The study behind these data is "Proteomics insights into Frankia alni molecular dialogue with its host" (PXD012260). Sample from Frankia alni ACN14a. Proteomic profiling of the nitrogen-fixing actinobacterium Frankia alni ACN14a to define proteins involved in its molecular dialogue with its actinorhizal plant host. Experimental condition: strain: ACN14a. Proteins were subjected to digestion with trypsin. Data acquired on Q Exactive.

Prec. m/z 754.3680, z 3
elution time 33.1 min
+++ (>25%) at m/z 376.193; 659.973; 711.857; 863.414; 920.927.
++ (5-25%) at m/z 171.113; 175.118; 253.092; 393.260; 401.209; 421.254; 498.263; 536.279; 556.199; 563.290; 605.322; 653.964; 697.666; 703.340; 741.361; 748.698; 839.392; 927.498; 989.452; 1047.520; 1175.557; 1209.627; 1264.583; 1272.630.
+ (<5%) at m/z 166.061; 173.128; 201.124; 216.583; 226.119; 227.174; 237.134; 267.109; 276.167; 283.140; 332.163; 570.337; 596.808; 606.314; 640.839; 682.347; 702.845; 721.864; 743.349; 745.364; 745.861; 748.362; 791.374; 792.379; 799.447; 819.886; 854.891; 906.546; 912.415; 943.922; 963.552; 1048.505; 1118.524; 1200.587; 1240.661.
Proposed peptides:
1. GLIHDSTDPAELRDHLDSGGR (near certain)
Modifications: none | Elemental formula: C93H149N31O35 | Error: -0.5 ppm | Bonds covered: 10 of 20 | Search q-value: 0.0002 | Precursor neutral mass: 2260.082 Da
Fragment ions: y1 175.12; y4 376.19; y7 741.36; y10²⁺ 563.29; y13²⁺ 711.86; y15²⁺ 819.89; y16²⁺ 863.41; y17²⁺ 920.93; y18²⁺ 989.45; y18³⁺ 659.97; y19³⁺ 697.67; b2 171.11; b4 421.25; b5 536.28; b8 839.39; y13-H2O²⁺ 702.85; y13-NH3²⁺ 703.34; y16-NH3²⁺ 854.89; y17-NH3²⁺ 912.42; a4 393.26; precursor-H2O³⁺ 748.36; precursor-NH3³⁺ 748.70; LI internal 227.17; HD internal 253.09; PAELRD internal 682.35